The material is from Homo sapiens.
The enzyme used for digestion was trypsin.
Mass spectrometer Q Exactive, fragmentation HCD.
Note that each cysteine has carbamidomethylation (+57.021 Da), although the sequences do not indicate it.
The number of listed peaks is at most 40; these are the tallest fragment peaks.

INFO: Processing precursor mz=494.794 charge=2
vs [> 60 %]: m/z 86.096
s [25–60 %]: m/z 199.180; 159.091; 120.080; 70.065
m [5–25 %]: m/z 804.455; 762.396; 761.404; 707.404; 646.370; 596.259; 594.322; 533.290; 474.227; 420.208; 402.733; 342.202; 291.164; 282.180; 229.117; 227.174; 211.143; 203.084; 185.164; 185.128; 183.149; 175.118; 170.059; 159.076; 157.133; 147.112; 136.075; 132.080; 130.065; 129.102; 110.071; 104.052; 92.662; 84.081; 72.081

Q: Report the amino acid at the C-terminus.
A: Lysine [K].

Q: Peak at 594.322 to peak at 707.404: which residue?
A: Observed difference: 113.082. Matching residue: leucine or isoleucine (L/I). Residue mass: 113.084.

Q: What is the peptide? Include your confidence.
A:
1. ALPLAFTQK (high)

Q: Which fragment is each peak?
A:
147.112  y1 +K
594.322  y5
707.404  y6 +L
804.455  y7 +P
402.733  y7++
185.128  b2 +AL
282.180  b3 +P
129.102  y1-H2O
157.133  a2
70.065  imm P
84.081  imm K-NH3
86.096  imm L/I
120.080  imm F

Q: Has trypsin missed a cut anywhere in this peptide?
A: Missed cleavages: none.

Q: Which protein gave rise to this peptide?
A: Immunoglobulin alpha-2 heavy chain (P0DOX2), residues 421 to 429 (shared; other genes: 2).

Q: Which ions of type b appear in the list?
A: b2 and b3.

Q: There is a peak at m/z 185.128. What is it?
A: You are looking at b2 at m/z 185.128, which corresponds to the first 2 residues (AL), charge 1+.